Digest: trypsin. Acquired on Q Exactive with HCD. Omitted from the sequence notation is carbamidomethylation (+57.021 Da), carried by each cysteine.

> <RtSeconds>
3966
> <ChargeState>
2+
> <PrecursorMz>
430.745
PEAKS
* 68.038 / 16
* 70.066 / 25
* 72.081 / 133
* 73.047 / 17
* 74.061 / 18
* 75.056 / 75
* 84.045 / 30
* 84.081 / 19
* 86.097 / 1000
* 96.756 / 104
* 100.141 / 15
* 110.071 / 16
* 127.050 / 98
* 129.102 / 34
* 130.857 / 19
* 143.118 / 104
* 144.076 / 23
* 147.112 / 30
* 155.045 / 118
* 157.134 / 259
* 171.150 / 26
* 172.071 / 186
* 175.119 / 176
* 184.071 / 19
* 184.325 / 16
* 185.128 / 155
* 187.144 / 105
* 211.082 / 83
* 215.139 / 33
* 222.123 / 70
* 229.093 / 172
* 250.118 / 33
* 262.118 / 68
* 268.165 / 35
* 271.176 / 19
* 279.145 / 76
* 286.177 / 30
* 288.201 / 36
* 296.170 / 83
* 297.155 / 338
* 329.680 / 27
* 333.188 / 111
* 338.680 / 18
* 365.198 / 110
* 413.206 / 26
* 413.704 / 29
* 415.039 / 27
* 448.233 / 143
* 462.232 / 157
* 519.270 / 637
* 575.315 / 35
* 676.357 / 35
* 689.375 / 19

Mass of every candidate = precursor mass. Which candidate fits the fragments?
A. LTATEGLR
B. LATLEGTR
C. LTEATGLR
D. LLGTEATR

LATLEGTR, candidate B. Matched b and y ions per candidate: 5 for A, 8 for B, 3 for C and 1 for D.

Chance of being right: 0.98
Peak annotations: 74.061 -> imm T, 84.045 -> imm E-18, 86.097 -> imm L/I, 157.134 -> a2, 175.119 -> y1, 185.128 -> b2, 187.144 -> TL-28 internal, 215.139 -> TL internal, 268.165 -> b3-18, 286.177 -> b3, 329.680 -> y6-18(2+), 333.188 -> y3, 338.680 -> y6(2+), 365.198 -> y7-18(2+), 462.232 -> y4, 575.315 -> y5, 676.357 -> y6
Likely co-fragmented peptide: GNGIACIR/2 at m/z 430.72, with 172.071 -> b2, 229.093 -> b3, 288.201 -> y2, 448.233 -> y3, 519.270 -> y4, 689.375 -> y6